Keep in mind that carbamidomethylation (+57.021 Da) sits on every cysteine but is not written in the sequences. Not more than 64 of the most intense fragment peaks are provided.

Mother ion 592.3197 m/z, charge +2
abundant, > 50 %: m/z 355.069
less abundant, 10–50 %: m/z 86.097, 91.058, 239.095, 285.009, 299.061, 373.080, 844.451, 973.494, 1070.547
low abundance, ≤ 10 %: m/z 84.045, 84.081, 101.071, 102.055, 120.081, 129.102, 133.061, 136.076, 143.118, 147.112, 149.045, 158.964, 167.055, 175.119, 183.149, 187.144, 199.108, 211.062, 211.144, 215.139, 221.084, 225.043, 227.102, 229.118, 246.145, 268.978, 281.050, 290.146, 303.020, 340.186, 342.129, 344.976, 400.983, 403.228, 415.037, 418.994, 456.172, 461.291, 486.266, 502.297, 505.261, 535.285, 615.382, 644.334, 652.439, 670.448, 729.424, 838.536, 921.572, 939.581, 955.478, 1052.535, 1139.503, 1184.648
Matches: {"LPEN(deam)NIVIDR": "98%"}
PTMs: deamidation on N4
Calculated mass: 1182.6245 Da
Mass error: +0.3 ppm
Backbone bonds with an ion: 9 of 9
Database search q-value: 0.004
From protein: Peptidase (NCAV_1581, A0A2K5ASW6)
Position in protein: 263-272
Measured neutral mass: 1182.625 Da
Order not shown by the fragments: none
Matched peaks: 175.119 = y1 +R, 290.146 = y2 +D, 403.228 = y3 +I, 502.297 = y4 +V, 615.382 = y5 +I, 729.424 = y6 +N, 844.451 = y7 +N(deam), 973.494 = y8 +E, 1070.547 = y9 +P, 211.144 = b2 +LP, 340.186 = b3 +E, 955.478 = y8-H2O, 1052.535 = y9-H2O, 183.149 = a2, 342.129 = PEN(deam) internal, 456.172 = PEN(deam)N internal, 84.045 = immonium E-H2O, 86.097 = immonium L/I, 102.055 = immonium E

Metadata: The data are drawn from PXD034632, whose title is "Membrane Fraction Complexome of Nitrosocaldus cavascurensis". Species sampled: Candidatus Nitrosocaldus cavascurensis. Conditions of this sample: material: cell membrane fraction; medium: freshwater medium with 1 mM ammonium chloride and 1 mM pyruvate; setting: bioreactor batch culture at 68 °C, pH 7.0; extract: n-dodecyl-beta-D-maltoside solubilized membrane proteins, blue-native PAGE gel bands. Proteins were digested with trypsin. The instrument used was Q Exactive HF. Multiply charged fragments may be listed at their singly charged m/z, since the data were charge-deconvoluted.